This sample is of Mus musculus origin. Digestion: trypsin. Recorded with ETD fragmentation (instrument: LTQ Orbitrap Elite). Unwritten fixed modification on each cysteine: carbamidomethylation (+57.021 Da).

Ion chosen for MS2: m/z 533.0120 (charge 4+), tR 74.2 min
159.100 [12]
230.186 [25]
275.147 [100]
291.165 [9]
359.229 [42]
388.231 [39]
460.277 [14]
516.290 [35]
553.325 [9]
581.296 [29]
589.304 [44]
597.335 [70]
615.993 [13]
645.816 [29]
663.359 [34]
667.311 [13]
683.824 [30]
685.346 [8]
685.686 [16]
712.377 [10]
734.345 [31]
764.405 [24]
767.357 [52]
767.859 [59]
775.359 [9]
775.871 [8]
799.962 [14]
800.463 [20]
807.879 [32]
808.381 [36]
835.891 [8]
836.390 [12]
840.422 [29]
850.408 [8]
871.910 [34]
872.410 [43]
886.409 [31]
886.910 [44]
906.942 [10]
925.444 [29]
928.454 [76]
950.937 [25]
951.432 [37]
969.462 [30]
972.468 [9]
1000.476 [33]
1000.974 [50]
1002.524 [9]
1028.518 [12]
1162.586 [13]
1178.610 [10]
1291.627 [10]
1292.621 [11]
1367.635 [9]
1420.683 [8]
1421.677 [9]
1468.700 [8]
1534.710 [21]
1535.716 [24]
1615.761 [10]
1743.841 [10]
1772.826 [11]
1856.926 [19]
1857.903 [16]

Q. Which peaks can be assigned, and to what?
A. [(291.165, "y3"), (275.147, "z3"), (388.231, "z4"), (516.290, "z5"), (663.359, "z6"), (764.405, "z7"), (581.296, "z10^2+"), (645.816, "z11^2+"), (767.357, "z13^2+"), (835.891, "z14^2+"), (886.409, "z15^2+"), (950.937, "z16^2+"), (230.186, "c2"), (359.229, "c3"), (460.277, "c4"), (597.335, "c5"), (840.422, "c7"), (969.462, "c8"), (683.824, "c11^2+"), (734.345, "c12^2+"), (807.879, "c13^2+"), (871.910, "c14^2+"), (928.454, "c15^2+"), (1000.476, "c17^2+"), (1162.586, "z10+H"), (1291.627, "z11+H"), (1534.710, "z13+H"), (1772.826, "z15+H"), (767.859, "z13^2+ 13C"), (808.381, "c13^2+ 13C"), (836.390, "z14^2+ 13C"), (872.410, "c14^2+ 13C"), (886.910, "z15^2+ 13C"), (951.432, "z16^2+ 13C"), (1000.974, "c17^2+ 13C"), (1292.621, "z11+H 13C"), (1535.716, "z13+H 13C")]

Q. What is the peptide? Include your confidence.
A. IVETHNEEYPHTFQISGK (prob. 99%)

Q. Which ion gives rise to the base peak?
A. m/z 275.147 is z3: the last 3 residues (SGK), charge 1+.

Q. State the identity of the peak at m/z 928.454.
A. At m/z 928.454 the ion is c15^2+, which denotes the first 15 residues (IVETHNEEYPHTFQI), charge 2+.

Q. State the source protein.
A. FYVE, RhoGEF and PH domain-containing protein 4 (Fgd4, Q91ZT5), residues 478 to 495.

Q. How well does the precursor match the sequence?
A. m/z (calc) = 533.0129; error = -1.7 ppm.